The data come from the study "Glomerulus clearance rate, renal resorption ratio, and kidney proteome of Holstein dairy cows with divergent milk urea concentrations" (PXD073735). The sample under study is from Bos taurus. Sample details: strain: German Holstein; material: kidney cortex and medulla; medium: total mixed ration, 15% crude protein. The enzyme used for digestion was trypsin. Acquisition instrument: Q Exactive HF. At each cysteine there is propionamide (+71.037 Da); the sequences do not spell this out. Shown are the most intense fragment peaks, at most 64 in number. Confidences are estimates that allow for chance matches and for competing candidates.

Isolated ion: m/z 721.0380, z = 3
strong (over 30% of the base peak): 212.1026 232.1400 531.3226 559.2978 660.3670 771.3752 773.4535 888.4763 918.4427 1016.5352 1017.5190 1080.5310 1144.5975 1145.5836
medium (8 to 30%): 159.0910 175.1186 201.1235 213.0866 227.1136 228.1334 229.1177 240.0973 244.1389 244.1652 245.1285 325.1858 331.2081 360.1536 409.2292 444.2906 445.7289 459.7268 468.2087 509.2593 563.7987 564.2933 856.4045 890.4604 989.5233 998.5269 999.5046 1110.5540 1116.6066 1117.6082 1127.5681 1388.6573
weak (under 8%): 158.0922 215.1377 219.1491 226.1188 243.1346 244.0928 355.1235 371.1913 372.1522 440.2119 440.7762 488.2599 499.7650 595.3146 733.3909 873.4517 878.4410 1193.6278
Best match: SRPFAPDFVQQDLESLVGR (prob. 0.99)
Formula: C96H149N27O30
Calculated monoisotopic mass: 2160.0964 Da
Cleavages seen: 15 of 18
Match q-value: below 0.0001
Protein match: Utrophin (UTRN, A0AAA9TJR2)
Location: 872-890
Taxon: Bos taurus
Precursor neutral mass: 2160.092 Da
Residues the ladder does not order: S1-R2, P3-F4, P6-D7
Peak labels:
b8: 918.44
b9: 1017.52
b7: 771.38
y8: 888.48
y5: 531.32
y9: 1016.54
y6: 660.37
y7: 773.45
b5: 559.30
b10: 1145.58
y2: 232.14
y10: 1144.60
a9: 989.52
b10-18: 1127.57
b8^2: 459.73
y3: 331.21
y1: 175.12
b9-18: 999.50
y10-18^2: 563.80
internal PD: 213.09
internal SL: 201.12
internal DL: 229.12
y4: 444.29
b9^2: 509.26
b2-17: 227.11
internal PDF: 360.15
b2: 244.14
internal VQ: 228.13
y9-18: 998.53
internal PF: 245.13
b12: 1388.66
y1-17: 158.09
y9-18^2: 499.77
internal QQD: 372.15
b4: 488.26
internal LE: 243.13
internal LE-28: 215.14
internal QD: 244.09